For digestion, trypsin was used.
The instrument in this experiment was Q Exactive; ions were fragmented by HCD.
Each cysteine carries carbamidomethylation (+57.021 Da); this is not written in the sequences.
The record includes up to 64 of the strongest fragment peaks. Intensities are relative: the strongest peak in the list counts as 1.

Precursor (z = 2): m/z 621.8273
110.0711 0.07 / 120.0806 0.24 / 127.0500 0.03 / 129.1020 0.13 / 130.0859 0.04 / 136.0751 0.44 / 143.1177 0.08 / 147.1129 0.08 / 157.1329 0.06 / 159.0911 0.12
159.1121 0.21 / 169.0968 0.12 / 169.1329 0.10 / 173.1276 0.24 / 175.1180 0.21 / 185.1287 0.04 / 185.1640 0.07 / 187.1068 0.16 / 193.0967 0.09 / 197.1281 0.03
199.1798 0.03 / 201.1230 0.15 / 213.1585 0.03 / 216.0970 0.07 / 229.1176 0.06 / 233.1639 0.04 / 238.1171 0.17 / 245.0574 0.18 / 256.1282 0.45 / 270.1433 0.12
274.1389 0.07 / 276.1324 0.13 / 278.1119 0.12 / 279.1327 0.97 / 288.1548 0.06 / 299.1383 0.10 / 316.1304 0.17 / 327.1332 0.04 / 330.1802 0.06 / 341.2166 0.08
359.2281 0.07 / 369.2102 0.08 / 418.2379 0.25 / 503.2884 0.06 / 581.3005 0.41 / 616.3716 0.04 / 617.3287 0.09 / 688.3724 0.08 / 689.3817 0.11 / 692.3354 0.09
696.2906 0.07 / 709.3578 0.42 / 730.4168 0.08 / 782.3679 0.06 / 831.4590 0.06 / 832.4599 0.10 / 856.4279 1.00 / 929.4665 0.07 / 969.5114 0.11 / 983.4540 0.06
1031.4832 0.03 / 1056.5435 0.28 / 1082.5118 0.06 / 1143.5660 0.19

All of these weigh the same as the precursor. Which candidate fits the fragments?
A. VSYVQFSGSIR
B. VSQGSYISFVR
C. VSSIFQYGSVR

VSSIFQYGSVR, labeled C. The number of matched b and y ions is 4 for A, 4 for B and 10 for C.

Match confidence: firm
Labelled peaks: 120.0806 -> imm F; 136.0751 -> imm Y; 159.1121 -> a2; 169.0968 -> b2-H2O; 173.1276 -> internal SI-CO; 175.1180 -> y1; 187.1068 -> b2; 201.1230 -> internal SI; 256.1282 -> b3-H2O; 270.1433 -> internal SSI-H2O; 274.1389 -> b3; 276.1324 -> internal FQ; 288.1548 -> internal SSI; 369.2102 -> b4-H2O; 418.2379 -> y4; 581.3005 -> y5; 692.3354 -> y6-NH3; 709.3578 -> y6; 856.4279 -> y7; 969.5114 -> y8; 1056.5435 -> y9; 1143.5660 -> y10